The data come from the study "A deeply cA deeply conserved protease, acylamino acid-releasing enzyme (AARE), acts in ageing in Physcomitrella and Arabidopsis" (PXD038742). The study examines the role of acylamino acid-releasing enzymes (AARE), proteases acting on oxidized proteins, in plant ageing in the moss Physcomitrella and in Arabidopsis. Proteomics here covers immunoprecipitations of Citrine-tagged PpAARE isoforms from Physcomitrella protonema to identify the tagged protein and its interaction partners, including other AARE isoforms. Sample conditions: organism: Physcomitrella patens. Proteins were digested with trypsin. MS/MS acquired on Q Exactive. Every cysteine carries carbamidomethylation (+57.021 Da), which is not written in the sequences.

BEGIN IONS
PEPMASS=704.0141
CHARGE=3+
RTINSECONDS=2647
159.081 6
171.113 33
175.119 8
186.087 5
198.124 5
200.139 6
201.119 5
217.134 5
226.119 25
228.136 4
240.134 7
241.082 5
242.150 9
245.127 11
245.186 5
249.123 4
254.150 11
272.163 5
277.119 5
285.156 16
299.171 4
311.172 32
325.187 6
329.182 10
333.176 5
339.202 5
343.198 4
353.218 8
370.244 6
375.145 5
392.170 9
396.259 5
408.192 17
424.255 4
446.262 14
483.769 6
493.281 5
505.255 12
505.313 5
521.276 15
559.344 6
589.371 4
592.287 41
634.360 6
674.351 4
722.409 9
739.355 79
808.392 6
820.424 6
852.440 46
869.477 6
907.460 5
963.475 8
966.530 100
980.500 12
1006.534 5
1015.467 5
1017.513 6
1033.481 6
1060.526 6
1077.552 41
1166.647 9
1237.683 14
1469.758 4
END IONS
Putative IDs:
  VANIFEEETPQIFSLCGR (0.50)
  VANLFEEETPQIFSLCGR (0.50)
Observed mass: 2109.020 Da
What each peak is (top candidate): b2 (171.113), y1 (175.119), int. AN (186.087), int. PQ-CO (198.124), int. NI-CO (200.139), int. PQ (226.119), int. NI (228.136), int. FE-CO (249.123), int. FE (277.119), b3 (285.156), int. ANI (299.171), int. PQI (339.202), y3-NH3 (375.145), y3 (392.170), y4 (505.255), y5 (592.287), b6 (674.351), y6 (739.355), y7 (852.440), y8-NH3 (963.475), y8 (980.500), b9-H2O (1015.467), b9 (1033.481), y9-NH3 (1060.526), y9 (1077.552)
Further peaks fit a co-eluting peptide: AVASIPFYILGEK, charge 2, m/z 704.40; its peaks: b3 (242.150), b4 (329.182), y3 (333.176), y4 (446.262), y5 (559.344), y6 (722.409), y7 (869.477), y8 (966.530), y10 (1166.647), y11 (1237.683)